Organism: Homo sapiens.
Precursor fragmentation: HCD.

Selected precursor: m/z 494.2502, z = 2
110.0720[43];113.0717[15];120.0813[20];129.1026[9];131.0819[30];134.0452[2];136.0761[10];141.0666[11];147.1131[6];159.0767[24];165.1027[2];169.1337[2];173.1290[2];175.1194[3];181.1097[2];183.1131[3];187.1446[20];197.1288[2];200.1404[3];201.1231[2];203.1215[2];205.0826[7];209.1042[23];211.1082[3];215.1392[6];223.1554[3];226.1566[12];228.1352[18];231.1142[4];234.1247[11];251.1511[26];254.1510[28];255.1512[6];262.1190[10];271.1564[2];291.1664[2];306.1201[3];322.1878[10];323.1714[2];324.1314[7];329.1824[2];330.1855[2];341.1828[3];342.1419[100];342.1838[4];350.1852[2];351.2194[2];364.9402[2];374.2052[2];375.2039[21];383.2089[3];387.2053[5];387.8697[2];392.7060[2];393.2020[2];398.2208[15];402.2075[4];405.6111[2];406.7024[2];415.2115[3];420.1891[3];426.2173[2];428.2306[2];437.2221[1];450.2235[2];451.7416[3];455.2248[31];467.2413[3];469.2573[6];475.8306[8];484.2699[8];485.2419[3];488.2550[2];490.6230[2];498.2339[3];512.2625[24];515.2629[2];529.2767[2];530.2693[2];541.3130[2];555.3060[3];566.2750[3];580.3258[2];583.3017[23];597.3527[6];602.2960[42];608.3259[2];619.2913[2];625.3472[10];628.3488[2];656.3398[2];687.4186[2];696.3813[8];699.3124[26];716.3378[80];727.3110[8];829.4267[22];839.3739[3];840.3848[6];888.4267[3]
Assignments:
y3	342.1419
y6	716.3378
immonium H	110.0720
y5	602.2960
y4	455.2248
a2	131.0819
b3-H2O	254.1510
int(LH)	251.1511
y6-NH3	699.3124
b2	159.0767
int(NFLH)	512.2625
int(HA)	209.1042
y7	829.4267
int(INF)	375.2039
immonium F	120.0813
int(TI-CO)	187.1446
int(IN)	228.1352
int(FLH)	398.2208
int(NF-CO)	234.1247
b2-H2O	141.0666
int(NF)	262.1190
int(LHA)	322.1878
y2	205.0826
y3-H2O	324.1314
int(TI)	215.1392
int(FLHA)	469.2573
int(LH-CO)	223.1554
b7-H2O++	383.2089
y7++	415.2115
int(IN-CO)	200.1404
prec-H2O++	485.2419
y1	134.0452
b6-H2O	628.3488
int(TI-H2O)	197.1288
int(HA-CO)	181.1097
b5-H2O	515.2629
y7-NH3++	406.7024
int(TIN)	329.1824
Rank 1: GTINFLHAD
Chance of being right: 0.99
Modifications: none
Formula: C44H66N12O14
Monoisotopic mass: 986.4821 Da
Mass error: +3.7 ppm
Backbone bonds with an ion: 7 of 8
Species: Homo sapiens